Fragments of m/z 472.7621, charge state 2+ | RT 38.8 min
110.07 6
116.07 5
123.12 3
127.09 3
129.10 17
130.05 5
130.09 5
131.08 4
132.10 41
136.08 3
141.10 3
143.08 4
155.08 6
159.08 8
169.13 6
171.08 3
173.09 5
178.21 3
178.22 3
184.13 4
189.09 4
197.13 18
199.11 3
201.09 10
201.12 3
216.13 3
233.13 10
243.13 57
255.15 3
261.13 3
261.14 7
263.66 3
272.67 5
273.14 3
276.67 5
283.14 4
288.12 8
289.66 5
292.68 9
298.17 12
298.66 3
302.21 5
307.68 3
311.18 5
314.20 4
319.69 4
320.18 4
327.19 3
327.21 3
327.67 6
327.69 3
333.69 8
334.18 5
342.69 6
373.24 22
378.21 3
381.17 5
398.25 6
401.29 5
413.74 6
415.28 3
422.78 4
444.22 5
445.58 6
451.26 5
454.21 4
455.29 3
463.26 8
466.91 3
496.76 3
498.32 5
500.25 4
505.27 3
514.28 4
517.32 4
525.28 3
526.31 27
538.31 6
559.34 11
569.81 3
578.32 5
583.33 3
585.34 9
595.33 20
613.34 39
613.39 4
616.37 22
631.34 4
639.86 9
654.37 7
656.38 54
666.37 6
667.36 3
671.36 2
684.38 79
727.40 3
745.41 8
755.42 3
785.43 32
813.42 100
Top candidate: GRIAQSAEL
How sure: 0.99
Intensity explained: 60%
Backbone bonds with an ion: 6 of 8
Protein's organism: Homo sapiens
Observed mass: 943.510 Da
Fragment assignments: SA-CO internal (131.08); y1+ (132.10); SA internal (159.08); AE-CO internal (173.09); AE internal (201.09); y2-H2O+ (243.13); b5-NH3++ (255.15); y2+ (261.14); b5++ (263.66); SAE internal (288.12); b6-H2O++ (298.17); b6-NH3++ (298.66); b3+ (327.21); b7-H2O++ (333.69); b7-NH3++ (334.18); b7++ (342.69); b4+ (398.25); a5+ (498.32); b5+ (526.31); a6+ (585.34); b6-H2O+ (595.33); b6+ (613.34); a7+ (656.38); b7-H2O+ (666.37); b7-NH3+ (667.36); b7+ (684.38); a8+ (785.43); b8+ (813.42)

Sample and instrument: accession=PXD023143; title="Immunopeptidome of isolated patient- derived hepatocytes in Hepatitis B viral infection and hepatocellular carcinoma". The sample was taken from Homo sapiens. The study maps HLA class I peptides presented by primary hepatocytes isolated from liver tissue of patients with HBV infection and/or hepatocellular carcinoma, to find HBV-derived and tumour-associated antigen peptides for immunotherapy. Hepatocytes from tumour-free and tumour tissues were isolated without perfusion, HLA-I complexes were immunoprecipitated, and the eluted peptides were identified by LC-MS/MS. Recorded for this sample: extract: HLA-I bound peptides (immunoprecipitation). Note that the peptides were measured with no protease digestion. The mass spectrometer used was Orbitrap Fusion Lumos, with HCD as the fragmentation method.